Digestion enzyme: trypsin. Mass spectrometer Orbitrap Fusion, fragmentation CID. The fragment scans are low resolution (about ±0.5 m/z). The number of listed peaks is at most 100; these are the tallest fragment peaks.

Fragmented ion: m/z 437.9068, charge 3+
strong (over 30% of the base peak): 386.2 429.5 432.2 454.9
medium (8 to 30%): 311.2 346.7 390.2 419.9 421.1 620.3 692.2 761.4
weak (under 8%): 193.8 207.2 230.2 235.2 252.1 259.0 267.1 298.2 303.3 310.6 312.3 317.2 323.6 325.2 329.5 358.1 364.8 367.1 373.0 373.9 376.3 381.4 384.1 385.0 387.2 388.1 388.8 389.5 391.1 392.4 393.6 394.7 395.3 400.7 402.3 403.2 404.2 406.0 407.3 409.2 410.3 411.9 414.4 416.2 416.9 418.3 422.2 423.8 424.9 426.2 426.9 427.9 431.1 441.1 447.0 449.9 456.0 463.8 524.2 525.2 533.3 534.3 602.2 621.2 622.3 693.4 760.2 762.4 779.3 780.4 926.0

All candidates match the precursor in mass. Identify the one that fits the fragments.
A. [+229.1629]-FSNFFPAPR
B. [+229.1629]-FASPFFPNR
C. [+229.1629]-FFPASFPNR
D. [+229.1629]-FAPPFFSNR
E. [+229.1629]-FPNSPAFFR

It's C: [+229.1629]-FFPASFPNR. Tally of matched b and y ions: 2 for A, 7 for B, 11 for C, 2 for D and 2 for E.

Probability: 99%
Ion assignments:
precursor-H2O^3 432.2
b6-H2O^2 454.9
y3 386.2
b4^2 346.7
y5 620.3
b5-H2O 761.4
b5^2 390.2
b4 692.2
y5^2 310.6
b2 524.2
y4 533.3
y3 iso1 387.2
b6^2 463.8
b5 779.3
b5-H2O iso1 762.4
y4^2 267.1
b4 iso1 693.4
b2 iso1 525.2
b5 iso1 780.4